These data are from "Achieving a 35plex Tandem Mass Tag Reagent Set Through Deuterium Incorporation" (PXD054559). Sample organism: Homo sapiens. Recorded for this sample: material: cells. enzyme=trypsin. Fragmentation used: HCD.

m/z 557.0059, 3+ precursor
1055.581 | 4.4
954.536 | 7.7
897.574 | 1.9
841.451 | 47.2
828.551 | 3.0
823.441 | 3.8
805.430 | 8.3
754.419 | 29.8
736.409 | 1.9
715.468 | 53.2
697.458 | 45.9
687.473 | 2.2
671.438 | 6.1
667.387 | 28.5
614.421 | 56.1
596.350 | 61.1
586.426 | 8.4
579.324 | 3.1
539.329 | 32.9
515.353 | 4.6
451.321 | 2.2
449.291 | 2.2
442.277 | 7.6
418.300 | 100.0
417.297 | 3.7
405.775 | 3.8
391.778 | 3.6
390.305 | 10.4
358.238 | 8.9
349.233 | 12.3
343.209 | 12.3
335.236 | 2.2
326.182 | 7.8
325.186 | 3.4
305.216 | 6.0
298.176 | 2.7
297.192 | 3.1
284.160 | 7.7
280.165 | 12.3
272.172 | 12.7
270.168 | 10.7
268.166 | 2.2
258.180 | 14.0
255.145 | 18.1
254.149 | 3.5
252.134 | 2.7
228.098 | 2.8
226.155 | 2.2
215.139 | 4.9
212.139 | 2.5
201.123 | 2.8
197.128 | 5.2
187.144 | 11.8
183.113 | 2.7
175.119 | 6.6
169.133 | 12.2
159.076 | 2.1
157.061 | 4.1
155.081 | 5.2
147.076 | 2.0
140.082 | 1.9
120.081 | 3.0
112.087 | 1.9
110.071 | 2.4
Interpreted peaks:
m/z 175.119: y1 +R
m/z 272.172: y2 +P
m/z 343.209: y3 +A
m/z 442.277: y4 +V
m/z 539.329: y5 +P
m/z 270.168: y5^2
m/z 596.350: y6 +G
m/z 667.387: y7 +A
m/z 754.419: y8 +S
m/z 841.451: y9 +S
m/z 954.536: y10 +L
m/z 1055.581: y11 +T
m/z 418.300: b1 +(tmtpro)-L
m/z 515.353: b2 +P
m/z 614.421: b3 +V
m/z 715.468: b4 +T
m/z 828.551: b5 +L
m/z 255.145: y2-17
m/z 326.182: y3-17
m/z 579.324: y6-17
m/z 736.409: y8-18
m/z 823.441: y9-18
m/z 697.458: b4-18
m/z 897.574: b6-18
m/z 390.305: a1
m/z 586.426: a3
m/z 687.473: a4
m/z 155.081: internal GP
m/z 159.076: internal SA
m/z 169.133: internal PV-28
m/z 183.113: internal VT-18
m/z 187.144: internal TL-28
m/z 197.128: internal PV
m/z 201.123: internal VT
m/z 215.139: internal TL
m/z 254.149: internal GPV
m/z 268.166: internal PVA
m/z 280.165: internal PVT-18
m/z 298.176: internal PVT
m/z 325.186: internal AGPV
m/z 112.087: Imm-R-17
m/z 305.216: tag ion
Possible peptides:
1. (tmtpro)-LPVTLSSAGPVAPR [99%]
Modified residues: a TMTpro tag on the N-terminus
Molecular formula: C69[13C]7H130N18[15N]2O21
Precursor error: +3.8 ppm
Intensity explained: 87%
Bonds covered: 13 of 13
Protein's organism: Homo sapiens
Order not shown by the fragments: none